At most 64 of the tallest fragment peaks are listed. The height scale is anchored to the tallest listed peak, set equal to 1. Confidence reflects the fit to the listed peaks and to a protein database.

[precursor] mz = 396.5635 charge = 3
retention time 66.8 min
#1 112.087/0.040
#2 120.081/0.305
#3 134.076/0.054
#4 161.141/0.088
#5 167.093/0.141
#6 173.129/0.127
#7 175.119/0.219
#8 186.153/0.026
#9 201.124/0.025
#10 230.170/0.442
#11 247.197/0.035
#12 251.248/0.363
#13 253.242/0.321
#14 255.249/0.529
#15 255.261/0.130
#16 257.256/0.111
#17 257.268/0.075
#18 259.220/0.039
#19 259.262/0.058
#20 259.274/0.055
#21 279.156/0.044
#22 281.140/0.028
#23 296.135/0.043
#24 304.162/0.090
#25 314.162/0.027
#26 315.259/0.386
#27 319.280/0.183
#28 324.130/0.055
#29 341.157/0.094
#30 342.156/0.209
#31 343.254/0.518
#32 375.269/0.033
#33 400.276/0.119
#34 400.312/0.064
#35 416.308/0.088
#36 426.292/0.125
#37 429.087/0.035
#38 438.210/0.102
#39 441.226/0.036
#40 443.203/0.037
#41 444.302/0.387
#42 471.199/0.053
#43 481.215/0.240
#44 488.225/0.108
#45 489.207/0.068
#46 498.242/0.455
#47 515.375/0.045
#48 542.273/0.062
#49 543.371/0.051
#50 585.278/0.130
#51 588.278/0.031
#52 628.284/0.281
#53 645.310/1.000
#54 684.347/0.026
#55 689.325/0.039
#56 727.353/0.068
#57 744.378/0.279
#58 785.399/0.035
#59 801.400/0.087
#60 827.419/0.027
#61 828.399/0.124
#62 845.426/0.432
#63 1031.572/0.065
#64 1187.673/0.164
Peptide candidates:
* [+229.1629]-ITVFH[+57.0215]ER | likely
Peak identities: {"y4": 645.310, "b1": 343.254, "y3": 498.242, "cleaved tag": 230.170, "y6": 845.426, "b2": 444.302, "a1": 315.259, "immonium F": 120.081, "y4-NH3": 628.284, "y5": 744.378, "y3-NH3": 481.215, "y1": 175.119, "internal FH[+57.0215]": 342.156, "prec": 1187.673, "internal TV-CO": 173.129, "b2-H2O": 426.292, "y6-NH3": 828.399, "y2": 304.162, "a2": 416.308, "y5-NH3": 727.353, "internal TVFH[+57.0215]": 542.273, "internal H[+57.0215]E": 324.130, "internal FH[+57.0215]E": 471.199, "b3": 543.371, "a3": 515.375, "internal H[+57.0215]E-CO": 296.135, "immonium R-NH3": 112.087, "internal VFH[+57.0215]": 441.226, "y6-H2O": 827.419, "internal FH[+57.0215]-CO": 314.162, "internal TV": 201.124}

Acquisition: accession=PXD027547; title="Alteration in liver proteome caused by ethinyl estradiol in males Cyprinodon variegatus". The sample derives from Cyprinodon variegatus. The sample: run type: fraction series; material: liver; sex: male; TMT mix: 5 ethinyl estradiol 100 ng/L pools and 5 solvent control (DMSO) pools; time: 7 days exposure. enzyme=trypsin. The mass spectrometer used for acquisition was LTQ Orbitrap Elite.